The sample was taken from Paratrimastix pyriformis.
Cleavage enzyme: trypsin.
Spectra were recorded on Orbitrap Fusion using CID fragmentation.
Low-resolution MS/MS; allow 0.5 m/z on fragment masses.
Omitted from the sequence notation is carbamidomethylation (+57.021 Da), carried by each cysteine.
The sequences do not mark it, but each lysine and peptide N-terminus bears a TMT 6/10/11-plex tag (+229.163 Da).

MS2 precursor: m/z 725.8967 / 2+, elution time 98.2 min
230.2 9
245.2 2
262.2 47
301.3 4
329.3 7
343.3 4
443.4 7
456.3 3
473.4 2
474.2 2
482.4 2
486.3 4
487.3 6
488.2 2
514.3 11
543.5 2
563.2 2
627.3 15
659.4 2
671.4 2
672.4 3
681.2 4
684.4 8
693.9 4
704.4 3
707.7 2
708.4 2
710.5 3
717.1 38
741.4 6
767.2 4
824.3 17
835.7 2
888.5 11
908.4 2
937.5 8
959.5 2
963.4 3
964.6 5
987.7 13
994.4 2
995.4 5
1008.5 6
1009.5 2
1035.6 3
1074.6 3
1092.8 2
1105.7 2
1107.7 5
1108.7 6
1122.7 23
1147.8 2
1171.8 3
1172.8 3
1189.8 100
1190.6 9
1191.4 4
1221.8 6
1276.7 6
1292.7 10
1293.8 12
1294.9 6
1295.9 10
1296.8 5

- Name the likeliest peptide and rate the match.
  VNALGGFVSDSR (confidence 99%)

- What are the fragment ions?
  m/z 262.2: y2
m/z 563.2: y5
m/z 710.5: y6
m/z 824.3: y8
m/z 937.5: y9
m/z 1008.5: y10
m/z 1122.7: y11
m/z 329.3: b1
m/z 443.4: b2
m/z 514.3: b3
m/z 627.3: b4
m/z 684.4: b5
m/z 741.4: b6
m/z 888.5: b7
m/z 987.7: b8
m/z 1074.6: b9
m/z 1189.8: b10
m/z 1276.7: b11
m/z 245.2: y2-17
m/z 1171.8: b10-18
m/z 301.3: a1
m/z 486.3: a3
m/z 717.1: precursor-18^2
m/z 1009.5: y10 iso1

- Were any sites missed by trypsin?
  None were missed.